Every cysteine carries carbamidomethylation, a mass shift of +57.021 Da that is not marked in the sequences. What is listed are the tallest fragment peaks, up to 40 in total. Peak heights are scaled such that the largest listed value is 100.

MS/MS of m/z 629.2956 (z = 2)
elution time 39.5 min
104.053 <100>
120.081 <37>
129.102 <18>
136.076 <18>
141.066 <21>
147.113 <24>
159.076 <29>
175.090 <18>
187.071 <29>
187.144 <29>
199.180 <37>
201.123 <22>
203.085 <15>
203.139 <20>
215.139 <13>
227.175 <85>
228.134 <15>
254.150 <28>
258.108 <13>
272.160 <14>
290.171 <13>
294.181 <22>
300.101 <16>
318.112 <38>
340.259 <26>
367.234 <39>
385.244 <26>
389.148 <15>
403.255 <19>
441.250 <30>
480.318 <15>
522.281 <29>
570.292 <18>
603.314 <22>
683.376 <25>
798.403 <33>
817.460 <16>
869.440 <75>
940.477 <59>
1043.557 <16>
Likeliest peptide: ADMAADIEFFK (99%)
Modifications: none; Molecular formula: C57H84N12O18S; Theoretical neutral mass: 1256.5747 Da; Precursor mass error: +1.5 ppm; Intensity explained: 54%; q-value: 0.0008
Assignments:
immonium M 104.053
y7 869.440
y8 940.477
b3 318.112
immonium F 120.081
y6 798.403
y3 441.250
a2 159.076
b2 187.071
y5 683.376
y1 147.113
y2 294.181
internal MA-CO 175.090
y1-H2O 129.102
y4 570.292
b3-H2O 300.101
b4 389.148
internal MA 203.085
internal AAD 258.108

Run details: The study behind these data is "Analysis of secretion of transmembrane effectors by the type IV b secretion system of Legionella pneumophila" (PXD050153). The origin of the sample is Legionella pneumophila. The protease here was trypsin. Instrument: Q Exactive (fragmentation by HCD).